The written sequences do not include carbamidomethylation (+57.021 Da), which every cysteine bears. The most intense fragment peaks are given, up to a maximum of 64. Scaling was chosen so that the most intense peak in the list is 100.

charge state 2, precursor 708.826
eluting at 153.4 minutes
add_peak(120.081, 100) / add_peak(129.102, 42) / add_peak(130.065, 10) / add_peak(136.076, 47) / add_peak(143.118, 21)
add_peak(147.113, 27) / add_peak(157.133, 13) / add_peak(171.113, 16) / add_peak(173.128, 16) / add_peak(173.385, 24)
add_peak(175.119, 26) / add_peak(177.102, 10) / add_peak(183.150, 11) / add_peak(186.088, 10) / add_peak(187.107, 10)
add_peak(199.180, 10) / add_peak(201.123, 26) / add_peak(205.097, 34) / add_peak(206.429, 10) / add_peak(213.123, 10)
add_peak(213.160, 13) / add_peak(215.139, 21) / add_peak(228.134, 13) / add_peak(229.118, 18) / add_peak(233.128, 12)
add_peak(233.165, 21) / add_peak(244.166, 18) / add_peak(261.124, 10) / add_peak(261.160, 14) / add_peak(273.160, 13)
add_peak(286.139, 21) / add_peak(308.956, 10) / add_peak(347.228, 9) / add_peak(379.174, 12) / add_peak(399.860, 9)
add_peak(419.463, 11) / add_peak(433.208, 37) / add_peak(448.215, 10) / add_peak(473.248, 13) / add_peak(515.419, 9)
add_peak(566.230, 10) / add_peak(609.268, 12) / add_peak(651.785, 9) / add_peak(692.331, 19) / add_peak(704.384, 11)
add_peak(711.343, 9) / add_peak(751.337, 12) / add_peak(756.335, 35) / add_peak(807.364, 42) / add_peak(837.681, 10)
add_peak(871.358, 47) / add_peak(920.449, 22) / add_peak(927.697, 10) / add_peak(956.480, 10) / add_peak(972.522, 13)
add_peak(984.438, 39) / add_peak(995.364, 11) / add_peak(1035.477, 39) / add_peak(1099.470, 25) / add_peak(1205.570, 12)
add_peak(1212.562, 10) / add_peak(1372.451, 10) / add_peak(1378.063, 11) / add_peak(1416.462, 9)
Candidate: FGLDLDFTEGM[Oxidation]R
Reliability: 99%
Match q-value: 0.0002; Order not fixed by the main ion series: F1-G2, T8-E9, G10-M11
Assigned peaks: 120.081 immonium F, 871.358 y7, 807.364 y7-64, 1035.477 y9-64, 984.438 y8, 433.208 b4, 756.335 y6, 205.097 b2, 175.119 y1, 1099.470 y9, 920.449 y8-64, 286.139 internal-GLD, 692.331 y6-64, 379.174 y3, 609.268 y5, 177.102 a2, 1212.562 y10

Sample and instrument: Experimental condition: organism: human gut microbiota; material: fecal microbes (stool). Proteolysis: trypsin. For these measurements the instrument was Orbitrap Fusion and fragmentation was done by HCD.